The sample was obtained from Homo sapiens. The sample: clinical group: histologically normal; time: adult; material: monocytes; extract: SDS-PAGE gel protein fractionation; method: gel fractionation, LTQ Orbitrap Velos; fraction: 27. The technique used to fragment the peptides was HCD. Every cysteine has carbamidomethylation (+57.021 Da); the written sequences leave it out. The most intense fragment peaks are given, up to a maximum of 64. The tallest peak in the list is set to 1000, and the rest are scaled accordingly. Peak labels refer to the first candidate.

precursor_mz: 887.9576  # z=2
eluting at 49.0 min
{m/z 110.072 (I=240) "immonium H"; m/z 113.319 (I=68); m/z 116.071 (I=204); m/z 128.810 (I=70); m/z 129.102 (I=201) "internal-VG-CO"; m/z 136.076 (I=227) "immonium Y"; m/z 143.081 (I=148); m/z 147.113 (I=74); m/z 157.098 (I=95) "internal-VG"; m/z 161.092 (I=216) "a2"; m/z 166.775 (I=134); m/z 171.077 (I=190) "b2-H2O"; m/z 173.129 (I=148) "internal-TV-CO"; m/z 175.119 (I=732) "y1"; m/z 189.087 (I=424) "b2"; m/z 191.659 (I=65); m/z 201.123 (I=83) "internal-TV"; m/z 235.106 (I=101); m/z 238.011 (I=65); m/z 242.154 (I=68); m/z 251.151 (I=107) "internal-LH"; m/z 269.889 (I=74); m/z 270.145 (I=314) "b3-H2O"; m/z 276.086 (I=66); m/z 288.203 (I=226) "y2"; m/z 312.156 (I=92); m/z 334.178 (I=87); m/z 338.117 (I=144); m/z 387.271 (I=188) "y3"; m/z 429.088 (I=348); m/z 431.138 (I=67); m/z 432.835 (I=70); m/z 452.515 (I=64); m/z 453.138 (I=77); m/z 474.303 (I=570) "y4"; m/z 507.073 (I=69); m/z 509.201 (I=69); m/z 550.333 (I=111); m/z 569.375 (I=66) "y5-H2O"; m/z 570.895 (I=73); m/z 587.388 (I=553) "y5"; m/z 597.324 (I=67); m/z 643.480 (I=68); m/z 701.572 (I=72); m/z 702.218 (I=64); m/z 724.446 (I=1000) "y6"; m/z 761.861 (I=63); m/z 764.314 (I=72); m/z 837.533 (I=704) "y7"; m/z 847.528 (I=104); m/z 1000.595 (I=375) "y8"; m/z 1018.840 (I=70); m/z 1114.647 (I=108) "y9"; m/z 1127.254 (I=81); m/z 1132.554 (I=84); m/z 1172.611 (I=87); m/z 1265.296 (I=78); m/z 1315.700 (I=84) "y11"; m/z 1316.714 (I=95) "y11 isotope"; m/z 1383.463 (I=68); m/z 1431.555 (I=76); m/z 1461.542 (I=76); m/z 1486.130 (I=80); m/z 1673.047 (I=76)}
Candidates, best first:
* STVGN(deam)SNNYLHLSVLR (confidence 70%)
* STVGNSN(deam)NYLHLSVLR (confidence 20%)
* STVGNSNN(deam)YLHLSVLR (confidence 5%)
These differ only in where the modification sits.
Protein's organism: Homo sapiens | Observed mass: 1773.901 Da